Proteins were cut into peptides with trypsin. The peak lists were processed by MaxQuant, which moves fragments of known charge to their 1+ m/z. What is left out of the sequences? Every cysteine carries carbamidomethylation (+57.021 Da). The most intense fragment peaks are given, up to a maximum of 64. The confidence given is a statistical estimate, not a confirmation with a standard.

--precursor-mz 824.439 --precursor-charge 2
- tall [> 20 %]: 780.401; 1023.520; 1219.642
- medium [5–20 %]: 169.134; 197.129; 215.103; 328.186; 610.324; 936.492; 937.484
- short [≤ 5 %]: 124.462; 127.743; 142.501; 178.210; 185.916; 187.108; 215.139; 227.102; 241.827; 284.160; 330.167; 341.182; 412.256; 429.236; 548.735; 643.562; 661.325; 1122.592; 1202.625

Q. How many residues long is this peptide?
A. 15 amino acid residues.

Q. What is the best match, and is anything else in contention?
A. VDLTPVSGVPEEHIR (confident, 99%)

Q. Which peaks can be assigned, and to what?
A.
int. PV-CO: 169.134
a2: 187.108
int. PV: 197.129
b2: 215.103
int. LT: 215.139
int. PE: 227.102
int. PVS: 284.160
b3: 328.186
int. DLT: 330.167
int. PVSG: 341.182
b4: 429.236
y11++: 610.324
y6: 780.401
y8: 936.492
y9: 1023.520
y10: 1122.592
y11-NH3: 1202.625
y11: 1219.642